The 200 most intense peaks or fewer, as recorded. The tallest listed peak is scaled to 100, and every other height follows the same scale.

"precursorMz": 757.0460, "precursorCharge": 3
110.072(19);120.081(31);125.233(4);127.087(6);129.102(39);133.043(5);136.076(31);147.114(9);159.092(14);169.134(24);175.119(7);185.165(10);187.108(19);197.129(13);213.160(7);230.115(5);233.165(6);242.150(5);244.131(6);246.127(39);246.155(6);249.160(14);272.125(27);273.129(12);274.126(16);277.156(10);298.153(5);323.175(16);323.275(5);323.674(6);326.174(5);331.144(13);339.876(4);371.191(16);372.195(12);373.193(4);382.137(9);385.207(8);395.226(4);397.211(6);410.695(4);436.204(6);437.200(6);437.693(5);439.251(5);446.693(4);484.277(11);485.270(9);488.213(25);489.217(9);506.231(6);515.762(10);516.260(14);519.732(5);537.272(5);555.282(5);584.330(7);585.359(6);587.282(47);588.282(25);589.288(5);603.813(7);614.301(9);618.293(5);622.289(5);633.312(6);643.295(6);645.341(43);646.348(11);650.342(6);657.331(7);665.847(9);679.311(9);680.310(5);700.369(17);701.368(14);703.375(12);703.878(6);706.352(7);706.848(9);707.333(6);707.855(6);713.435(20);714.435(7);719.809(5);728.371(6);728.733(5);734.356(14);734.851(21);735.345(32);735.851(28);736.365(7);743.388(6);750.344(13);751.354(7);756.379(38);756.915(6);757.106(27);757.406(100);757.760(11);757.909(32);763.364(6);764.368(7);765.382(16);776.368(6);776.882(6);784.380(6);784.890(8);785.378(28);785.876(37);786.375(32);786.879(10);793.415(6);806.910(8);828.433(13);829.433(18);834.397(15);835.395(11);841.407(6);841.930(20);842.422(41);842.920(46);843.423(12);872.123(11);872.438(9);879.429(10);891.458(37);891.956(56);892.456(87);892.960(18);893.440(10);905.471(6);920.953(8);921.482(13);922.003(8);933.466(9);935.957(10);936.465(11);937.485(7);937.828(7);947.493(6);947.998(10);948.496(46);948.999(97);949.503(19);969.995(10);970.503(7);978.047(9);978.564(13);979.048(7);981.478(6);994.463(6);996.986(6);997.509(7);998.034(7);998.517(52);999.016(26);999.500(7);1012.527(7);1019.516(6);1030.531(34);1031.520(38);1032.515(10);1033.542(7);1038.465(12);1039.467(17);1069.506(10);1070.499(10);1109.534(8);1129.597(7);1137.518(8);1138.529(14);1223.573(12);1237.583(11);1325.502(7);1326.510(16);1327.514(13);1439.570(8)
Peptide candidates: {"C[Carbamidomethyl]LGPPSAHLLSEELDLEFNK": "strong, 90%"}
PTMs: carbamidomethylation on C1
Calculated mass: 2268.1096 Da
Share of listed intensity explained: 18%
Protein match: Prolyl 3-hydroxylase 1 (P3h1, Q3V1T4)
Organism: Mus musculus
Observed mass: 2268.116 Da
Assignments: 147.114 -> y1, 537.272 -> y4, 650.342 -> y5, 765.382 -> y6, 1223.573 -> y10, 829.433 -> y14(2+), 921.482 -> y16(2+), 969.995 -> y17(2+), 998.517 -> y18(2+), 274.126 -> b2, 331.144 -> b3, 410.695 -> b8(2+), 933.466 -> b9, 129.102 -> y1-18, 244.131 -> y2-17, 784.890 -> y13-18(2+), 785.378 -> y13-17(2+), 133.043 -> a1, 246.127 -> a2, 905.471 -> a9, 110.072 -> imm. H, 120.081 -> imm. F, 785.876 -> y13-17(2+) M+1, 786.375 -> y13-17(2+) M+2, 786.879 -> y13-17(2+) M+3, 970.503 -> y17(2+) M+1, 999.016 -> y18(2+) M+1

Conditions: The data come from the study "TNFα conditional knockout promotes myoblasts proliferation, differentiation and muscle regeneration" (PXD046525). Sample species: Mus musculus. Nuclear/cytoplasmic protein kit extraction, sonication, acetone precipitation, trypsin digestion, DTT/IAA; nanoLC (EASY-nLC 1200, 25 cm C18, 90 min gradient) on Orbitrap Exploris 480 with FAIMS (-45/-65 V), DDA top-25 HCD. Recorded for this sample: material: primary myoblasts; genotype: floxed control (Tnf flox); time: 2 days differentiation; extract: cytoplasmic protein fraction. Cleavage enzyme: trypsin. Data were collected with HCD fragmentation on Orbitrap Exploris 480.